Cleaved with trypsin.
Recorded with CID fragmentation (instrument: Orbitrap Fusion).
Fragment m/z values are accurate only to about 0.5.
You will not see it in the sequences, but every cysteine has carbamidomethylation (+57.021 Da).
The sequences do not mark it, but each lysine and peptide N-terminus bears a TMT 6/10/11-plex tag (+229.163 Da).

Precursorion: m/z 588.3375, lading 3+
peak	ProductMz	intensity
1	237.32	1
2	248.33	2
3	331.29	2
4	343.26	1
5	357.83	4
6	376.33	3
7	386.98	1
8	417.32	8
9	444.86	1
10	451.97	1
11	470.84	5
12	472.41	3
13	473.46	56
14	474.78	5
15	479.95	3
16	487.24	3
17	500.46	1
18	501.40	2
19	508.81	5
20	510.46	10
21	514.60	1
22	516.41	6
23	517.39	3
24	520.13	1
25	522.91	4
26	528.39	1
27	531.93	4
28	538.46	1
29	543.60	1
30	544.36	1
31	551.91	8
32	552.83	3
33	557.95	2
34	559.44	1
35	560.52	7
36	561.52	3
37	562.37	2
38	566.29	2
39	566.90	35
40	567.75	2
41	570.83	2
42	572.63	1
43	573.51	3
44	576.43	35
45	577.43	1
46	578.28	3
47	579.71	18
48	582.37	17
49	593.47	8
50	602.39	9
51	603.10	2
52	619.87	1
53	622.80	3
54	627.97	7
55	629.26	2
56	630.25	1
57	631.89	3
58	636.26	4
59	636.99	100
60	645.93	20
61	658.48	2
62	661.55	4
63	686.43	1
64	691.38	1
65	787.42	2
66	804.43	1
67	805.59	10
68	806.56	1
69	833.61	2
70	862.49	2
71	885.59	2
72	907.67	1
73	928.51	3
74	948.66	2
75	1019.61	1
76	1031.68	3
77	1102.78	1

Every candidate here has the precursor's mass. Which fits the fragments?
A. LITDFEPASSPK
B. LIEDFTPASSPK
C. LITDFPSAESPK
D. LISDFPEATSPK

D, that is, LISDFPEATSPK.

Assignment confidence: very high, 99%
Marked peaks: 331.29 -> y4^2, 376.33 -> y1, 473.46 -> y2, 479.95 -> y7^2, 516.41 -> b7^2, 551.91 -> b8^2, 560.52 -> y3, 561.52 -> y3 iso1, 582.37 -> parent-18^3, 593.47 -> b9-18^2, 602.39 -> b9^2 or y9-17^2, 636.99 -> b10-18^2, 661.55 -> y4, 805.59 -> b5, 806.56 -> b5 iso1, 1031.68 -> b7